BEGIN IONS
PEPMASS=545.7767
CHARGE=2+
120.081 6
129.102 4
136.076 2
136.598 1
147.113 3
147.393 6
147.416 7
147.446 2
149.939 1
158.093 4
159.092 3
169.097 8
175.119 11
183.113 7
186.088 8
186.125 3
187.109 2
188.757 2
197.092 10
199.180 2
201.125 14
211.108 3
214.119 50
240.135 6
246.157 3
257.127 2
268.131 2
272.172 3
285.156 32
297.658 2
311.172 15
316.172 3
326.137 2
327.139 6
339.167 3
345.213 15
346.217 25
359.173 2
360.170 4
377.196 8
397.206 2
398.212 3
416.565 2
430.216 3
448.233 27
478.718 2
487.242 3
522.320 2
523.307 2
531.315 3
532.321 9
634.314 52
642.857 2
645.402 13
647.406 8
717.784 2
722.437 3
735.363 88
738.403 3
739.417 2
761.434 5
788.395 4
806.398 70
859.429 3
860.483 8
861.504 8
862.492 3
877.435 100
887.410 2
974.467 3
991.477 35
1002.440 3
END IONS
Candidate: VNAATWAMAR
Estimated confidence: 99%
Theoretical neutral mass: 1089.5389 Da
Precursor mass error: -0.1 ppm
Neutral mass: 1089.539 Da
Assigned peaks: y(8) (877.435); y(6) (735.363); y(7) (806.398); y(5) (634.314); b(2) (214.119); y(9) (991.477); b(3) (285.156); y(4) (448.233); y(1) (175.119); b(2)-17 (197.092); y(3) (377.196); int(NA) (186.088); y(1)-17 (158.093); y(3)-17 (360.170); y(7)-18 (788.395); y(8)-18(2+) (430.216); b(4)-17 (339.167); a(2) (186.125); immonium W (159.092); y(9)-18(2+) (487.242); y(2) (246.157); y(8)-18 (859.429); b(3)-17 (268.131); int(ATW) (359.173); int(NAA) (257.127)

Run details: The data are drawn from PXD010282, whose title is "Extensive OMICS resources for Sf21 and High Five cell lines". Species listed for the study: Spodoptera frugiperda and Trichoplusia ni. enzyme=trypsin. These are deconvoluted peaks, so an ion of higher charge, the precursor included, can appear at its 1+ m/z.